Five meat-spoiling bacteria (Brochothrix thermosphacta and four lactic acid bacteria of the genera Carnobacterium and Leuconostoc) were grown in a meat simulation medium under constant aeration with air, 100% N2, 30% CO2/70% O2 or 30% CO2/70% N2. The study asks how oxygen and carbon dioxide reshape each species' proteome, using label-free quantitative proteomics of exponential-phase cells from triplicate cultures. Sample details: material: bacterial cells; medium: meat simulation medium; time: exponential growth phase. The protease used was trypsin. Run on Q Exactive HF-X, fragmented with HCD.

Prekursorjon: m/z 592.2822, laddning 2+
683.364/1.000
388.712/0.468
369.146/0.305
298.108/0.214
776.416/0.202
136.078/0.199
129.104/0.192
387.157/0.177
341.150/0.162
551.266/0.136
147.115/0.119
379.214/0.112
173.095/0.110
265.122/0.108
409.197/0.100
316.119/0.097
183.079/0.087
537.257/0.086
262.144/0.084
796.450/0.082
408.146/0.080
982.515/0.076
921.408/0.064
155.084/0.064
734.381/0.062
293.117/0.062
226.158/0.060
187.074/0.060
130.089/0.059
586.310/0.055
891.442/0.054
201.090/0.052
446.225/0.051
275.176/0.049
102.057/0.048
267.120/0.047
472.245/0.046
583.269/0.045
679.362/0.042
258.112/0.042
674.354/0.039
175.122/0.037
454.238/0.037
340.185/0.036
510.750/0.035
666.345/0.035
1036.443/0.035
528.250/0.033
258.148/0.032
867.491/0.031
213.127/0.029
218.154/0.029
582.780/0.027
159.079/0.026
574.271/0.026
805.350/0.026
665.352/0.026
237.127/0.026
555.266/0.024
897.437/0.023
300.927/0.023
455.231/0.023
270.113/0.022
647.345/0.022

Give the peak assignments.
y(1)+: 175.122
y(3)+: 379.214
y(5)+: 551.266
y(6)+: 679.362
y(6)++: 340.185
y(7)+: 776.416
y(7)++: 388.712
y(8)+: 891.442
y(8)++: 446.225
y(9)++: 510.750
b(2)+: 293.117
b(3)+: 408.146
b(7)+: 805.350
a(2)+: 265.122
imm. E: 102.057
imm. Y: 136.078

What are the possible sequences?
YEDPKGDFGR (confidence 99%)

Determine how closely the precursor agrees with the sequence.
The theoretical value, m/z 592.2726, yields a relative error of +16.3 ppm.

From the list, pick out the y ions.
y1, y3, y5, y6, y7, y8 and y9.

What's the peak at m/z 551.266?
m/z 551.266 is assigned as y(5)+, that is, the last 5 residues (GDFGR), charge 1+.